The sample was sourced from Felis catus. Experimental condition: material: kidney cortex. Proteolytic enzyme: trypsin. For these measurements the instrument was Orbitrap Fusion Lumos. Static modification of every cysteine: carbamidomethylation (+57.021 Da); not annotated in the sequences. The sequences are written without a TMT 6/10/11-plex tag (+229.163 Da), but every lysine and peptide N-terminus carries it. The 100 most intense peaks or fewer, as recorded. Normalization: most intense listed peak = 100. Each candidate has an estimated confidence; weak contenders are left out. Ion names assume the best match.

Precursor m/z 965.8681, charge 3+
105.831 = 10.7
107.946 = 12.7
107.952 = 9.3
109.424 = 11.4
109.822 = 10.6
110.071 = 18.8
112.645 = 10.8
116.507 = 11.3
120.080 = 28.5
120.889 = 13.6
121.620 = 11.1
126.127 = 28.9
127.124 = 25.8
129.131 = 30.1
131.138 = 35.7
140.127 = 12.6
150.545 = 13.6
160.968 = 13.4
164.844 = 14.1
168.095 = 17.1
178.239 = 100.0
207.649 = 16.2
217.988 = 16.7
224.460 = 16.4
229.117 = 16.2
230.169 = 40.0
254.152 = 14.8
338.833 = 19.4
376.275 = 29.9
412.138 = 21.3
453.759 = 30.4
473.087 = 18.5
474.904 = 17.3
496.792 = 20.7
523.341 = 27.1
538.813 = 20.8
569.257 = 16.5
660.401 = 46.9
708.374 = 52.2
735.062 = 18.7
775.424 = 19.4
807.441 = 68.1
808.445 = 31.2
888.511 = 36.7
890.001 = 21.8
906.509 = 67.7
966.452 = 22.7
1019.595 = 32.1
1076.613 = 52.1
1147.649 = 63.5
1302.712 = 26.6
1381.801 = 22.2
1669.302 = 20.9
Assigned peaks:
376.275 y1 +K
523.341 y2 +F
660.401 y3 +H
775.424 y4 +D
888.511 y5 +L
1302.712 y9
708.374 b4
807.441 b5 +V
906.509 b6 +V
1019.595 b7 +I
1076.613 b8 +G
1147.649 b9 +A
229.117 internal EV
110.071 immonium H
120.080 immonium F
230.169 whole tag
126.127 tag reporter
127.124 tag reporter
129.131 tag reporter
131.138 tag reporter
808.445 b5+i
Best match: YVSEVVIGAPYSVTAELLDHFK
Certainty: firm
Modified residues: only the fixed ones
Monoisotopic mass: 2894.5835 Da
Mass error: -0.4 ppm
Bonds covered: 12 of 21
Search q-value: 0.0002
Neutral mass: 2894.582 Da
Order taken from the database: Y1-E4, P10-V13, T14-L17